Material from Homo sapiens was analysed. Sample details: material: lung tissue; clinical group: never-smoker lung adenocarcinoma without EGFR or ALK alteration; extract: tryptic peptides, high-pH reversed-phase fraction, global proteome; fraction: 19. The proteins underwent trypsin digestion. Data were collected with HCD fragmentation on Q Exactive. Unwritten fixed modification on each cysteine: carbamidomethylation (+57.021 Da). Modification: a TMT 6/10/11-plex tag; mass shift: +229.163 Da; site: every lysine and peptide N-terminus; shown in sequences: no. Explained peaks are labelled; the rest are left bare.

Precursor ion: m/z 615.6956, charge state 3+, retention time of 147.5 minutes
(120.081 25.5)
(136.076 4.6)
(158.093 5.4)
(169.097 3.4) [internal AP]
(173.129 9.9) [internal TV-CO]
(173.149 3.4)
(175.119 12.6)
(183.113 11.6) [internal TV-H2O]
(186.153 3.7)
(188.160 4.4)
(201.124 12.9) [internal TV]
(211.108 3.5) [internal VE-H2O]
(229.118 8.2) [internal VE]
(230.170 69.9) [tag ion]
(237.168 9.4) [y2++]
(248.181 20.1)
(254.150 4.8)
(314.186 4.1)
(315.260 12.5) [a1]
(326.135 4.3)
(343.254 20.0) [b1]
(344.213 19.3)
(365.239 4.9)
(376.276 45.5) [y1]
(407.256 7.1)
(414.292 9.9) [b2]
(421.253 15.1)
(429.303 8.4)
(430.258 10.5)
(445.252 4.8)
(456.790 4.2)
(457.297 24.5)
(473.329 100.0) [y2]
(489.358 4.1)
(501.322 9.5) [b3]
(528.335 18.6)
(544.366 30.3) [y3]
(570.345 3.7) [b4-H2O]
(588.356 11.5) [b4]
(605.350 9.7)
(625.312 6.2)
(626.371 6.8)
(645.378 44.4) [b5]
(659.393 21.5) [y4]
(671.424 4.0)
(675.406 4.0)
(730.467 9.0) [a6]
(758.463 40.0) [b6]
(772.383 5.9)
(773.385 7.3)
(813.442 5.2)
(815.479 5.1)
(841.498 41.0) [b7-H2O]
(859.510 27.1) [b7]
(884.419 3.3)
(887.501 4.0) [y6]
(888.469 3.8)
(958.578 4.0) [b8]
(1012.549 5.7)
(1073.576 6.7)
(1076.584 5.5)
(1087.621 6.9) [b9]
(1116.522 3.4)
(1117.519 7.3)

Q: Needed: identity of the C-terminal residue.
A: K, that is, lysine.

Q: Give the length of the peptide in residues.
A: 14 amino acid residues.

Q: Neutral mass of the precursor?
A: The neutral mass is 1844.065 Da, from (m/z − 1.00728) × 3.

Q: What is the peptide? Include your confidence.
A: IASSGLTVEVDAPK [0.99]

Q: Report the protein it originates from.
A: Keratin, type I cytoskeletal 18 (KRT18, P05783), residues 228 to 241.

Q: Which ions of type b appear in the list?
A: b1, b2, b3, b4, b5, b6, b7, b8 and b9.

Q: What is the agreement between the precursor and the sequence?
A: The calculated m/z is 615.6960, so the error is -0.6 ppm.

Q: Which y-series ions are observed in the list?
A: y1, y2, y3, y4 and y6.